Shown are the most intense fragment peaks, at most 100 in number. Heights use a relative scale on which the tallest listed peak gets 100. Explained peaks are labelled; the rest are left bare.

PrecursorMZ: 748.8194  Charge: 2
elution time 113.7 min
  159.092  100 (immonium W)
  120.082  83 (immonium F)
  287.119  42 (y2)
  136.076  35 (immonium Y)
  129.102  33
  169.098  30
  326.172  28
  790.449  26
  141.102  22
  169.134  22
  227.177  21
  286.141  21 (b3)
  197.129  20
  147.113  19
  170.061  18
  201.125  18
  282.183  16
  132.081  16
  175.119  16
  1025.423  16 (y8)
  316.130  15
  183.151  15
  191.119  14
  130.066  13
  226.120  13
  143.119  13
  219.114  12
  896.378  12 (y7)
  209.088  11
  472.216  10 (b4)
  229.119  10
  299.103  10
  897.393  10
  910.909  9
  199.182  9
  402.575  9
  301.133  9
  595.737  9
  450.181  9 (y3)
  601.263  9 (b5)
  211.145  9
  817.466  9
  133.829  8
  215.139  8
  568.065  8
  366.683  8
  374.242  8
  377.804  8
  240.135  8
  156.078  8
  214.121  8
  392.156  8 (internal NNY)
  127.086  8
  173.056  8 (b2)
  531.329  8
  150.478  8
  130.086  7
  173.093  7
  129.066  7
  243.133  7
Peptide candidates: {"DGLWEAFNNYHM": 0.99}
PTMs: none
Intensity explained: 36%
Precursor neutral mass: 1495.624 Da
Termini: one end was not made by the enzyme
Residues the ladder does not order: D1-G2, A6-N9, H11-M12

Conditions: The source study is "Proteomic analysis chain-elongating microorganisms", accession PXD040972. The sample: organism: Clostridium kluyveri-dominated enrichment culture; material: cell pellet; medium: mineral medium. Protease: trypsin. The spectra come from Q Exactive, and fragmentation was by HCD.